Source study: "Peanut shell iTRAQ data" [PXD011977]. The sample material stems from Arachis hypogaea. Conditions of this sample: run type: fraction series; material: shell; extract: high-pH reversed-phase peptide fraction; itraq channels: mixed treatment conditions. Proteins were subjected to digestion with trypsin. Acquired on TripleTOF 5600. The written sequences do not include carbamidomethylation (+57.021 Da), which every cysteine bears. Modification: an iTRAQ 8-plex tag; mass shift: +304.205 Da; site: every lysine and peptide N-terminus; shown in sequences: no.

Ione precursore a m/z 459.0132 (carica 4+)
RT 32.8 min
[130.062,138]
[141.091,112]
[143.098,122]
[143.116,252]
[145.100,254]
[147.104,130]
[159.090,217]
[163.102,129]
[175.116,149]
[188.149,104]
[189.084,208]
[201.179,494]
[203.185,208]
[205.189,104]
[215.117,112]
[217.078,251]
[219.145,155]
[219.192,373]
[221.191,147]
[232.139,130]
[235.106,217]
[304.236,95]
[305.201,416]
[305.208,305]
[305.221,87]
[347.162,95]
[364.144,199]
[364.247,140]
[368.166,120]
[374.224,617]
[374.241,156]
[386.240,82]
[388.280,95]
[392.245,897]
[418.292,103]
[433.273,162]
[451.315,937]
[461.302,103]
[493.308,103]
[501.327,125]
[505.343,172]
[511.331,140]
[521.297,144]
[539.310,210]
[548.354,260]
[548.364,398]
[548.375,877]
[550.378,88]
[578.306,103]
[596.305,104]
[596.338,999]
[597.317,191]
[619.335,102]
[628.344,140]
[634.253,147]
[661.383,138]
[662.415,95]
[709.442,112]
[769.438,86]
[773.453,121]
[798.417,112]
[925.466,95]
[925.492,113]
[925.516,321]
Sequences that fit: {"SFGITDFVNPK": "99%"}
Modified residues: only the fixed ones
Formula: C71[13C]14H133N19[15N]2O23
Calculated mass: 1832.0294 Da
Share of listed intensity explained: 31%
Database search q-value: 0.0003
Residues whose order the peaks leave open: I4-D6, F7-V8
Annotation: 364.25 a1, 392.25 b1, 451.32 y1, 521.30 b2-H2O, 539.31 b2, 548.38 y2, 596.34 b3, 662.42 y3, 925.49 b6